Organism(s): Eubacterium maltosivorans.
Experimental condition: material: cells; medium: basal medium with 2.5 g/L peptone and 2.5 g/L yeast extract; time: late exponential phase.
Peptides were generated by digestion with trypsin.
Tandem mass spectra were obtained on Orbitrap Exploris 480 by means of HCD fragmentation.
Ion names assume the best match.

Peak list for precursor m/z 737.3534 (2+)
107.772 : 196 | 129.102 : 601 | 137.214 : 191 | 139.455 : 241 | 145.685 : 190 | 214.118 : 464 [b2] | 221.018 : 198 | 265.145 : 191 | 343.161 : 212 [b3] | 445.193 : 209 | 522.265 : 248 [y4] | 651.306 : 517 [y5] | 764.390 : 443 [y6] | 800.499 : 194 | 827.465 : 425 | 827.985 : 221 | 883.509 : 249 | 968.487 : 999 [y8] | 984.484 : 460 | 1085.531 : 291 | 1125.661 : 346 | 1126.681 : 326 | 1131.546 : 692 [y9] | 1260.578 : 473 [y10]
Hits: {"VNEYGFIESPYR": "99%"}
Modifications: none
Formula: C68H96N16O21
Monoisotopic mass: 1472.6936 Da
Mass error: -0.9 ppm
Backbone bonds with an ion: 6 of 11
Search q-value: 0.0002
Protein's organism: Eubacterium maltosivorans
Order not shown by the fragments: V1-N2, G5-F6, S9-R12